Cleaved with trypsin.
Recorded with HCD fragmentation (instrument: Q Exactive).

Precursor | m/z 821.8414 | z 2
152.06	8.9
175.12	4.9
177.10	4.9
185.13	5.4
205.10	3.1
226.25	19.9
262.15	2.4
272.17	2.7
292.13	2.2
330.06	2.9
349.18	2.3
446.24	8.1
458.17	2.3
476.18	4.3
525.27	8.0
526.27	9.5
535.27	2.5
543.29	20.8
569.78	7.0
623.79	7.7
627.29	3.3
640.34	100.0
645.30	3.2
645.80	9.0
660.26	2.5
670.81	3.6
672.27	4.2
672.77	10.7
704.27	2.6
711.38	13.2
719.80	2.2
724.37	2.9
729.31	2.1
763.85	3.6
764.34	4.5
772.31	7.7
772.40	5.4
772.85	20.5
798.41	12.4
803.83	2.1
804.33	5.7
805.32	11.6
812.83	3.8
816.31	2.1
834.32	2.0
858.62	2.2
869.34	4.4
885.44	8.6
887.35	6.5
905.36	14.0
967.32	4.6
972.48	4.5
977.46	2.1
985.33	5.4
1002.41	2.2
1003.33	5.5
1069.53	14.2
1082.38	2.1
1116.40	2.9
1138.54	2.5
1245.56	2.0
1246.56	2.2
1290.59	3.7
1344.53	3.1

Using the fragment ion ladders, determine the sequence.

Precursor at m/z 821.8414 and 2+, hence neutral mass 1641.668 Da.

y ions: C-terminus first, starting mass water plus a proton (19.018):
y1 175.12: +156.10 = R
y2 262.15: +87.03 = S
y3 349.18: +87.03 = S
y4 446.24: +97.06 = P
y5 543.29: +97.05 = P
y6 640.34: +97.05 = P
y7 711.38: +71.04 = A
y8 798.41: +87.03 = S
y9 885.44: +87.03 = S
y10 972.48: +87.04 = S
y11 1069.53: +97.05 = P
End of the y ladder to MH+: 573.15 = a gap, left open

Stepping through the b ions from the N-terminus, beginning from a proton (1.007):
b2 205.10: +204.09 = a gap consistent with F + G
b3 292.13: +87.03 = S
b? 1003.33: +711.20 = a gap, left open

From b 292.13, y 1069.53 and the neutral mass: 282.02 = a gap, left open

That gives [204.09]S[282.02]PSSSAPPPSSR; these steps do not settle the rest.

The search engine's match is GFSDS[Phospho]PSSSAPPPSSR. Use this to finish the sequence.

204.09 = GF (calculated 204.090)
282.02 = DS[Phospho] (calculated 282.025)
Calculated mass 1641.667 Da; observed 1641.668 Da.

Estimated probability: 0.99
Fragment matches:
- 175.12: y1
- 177.10: a2
- 205.10: b2
- 262.15: y2
- 292.13: b3
- 349.18: y3
- 446.24: y4
- 476.18: b5-H3PO4
- 535.27: y11++
- 543.29: y5
- 569.78: y12-H3PO4++
- 627.29: y13-H3PO4++
- 640.34: y6
- 660.26: b7-H3PO4
- 670.81: y14-H3PO4++
- 711.38: y7
- 719.80: y14++
- 772.85: parent-H3PO4++
- 798.41: y8
- 812.83: parent-H2O++
- 834.32: b9-H3PO4
- 885.44: y9
- 905.36: b10-H3PO4
- 972.48: y10
- 985.33: b10-H2O
- 1002.41: b11-H3PO4
- 1003.33: b10
- 1069.53: y11
- 1082.38: b11-H2O
- 1138.54: y12-H3PO4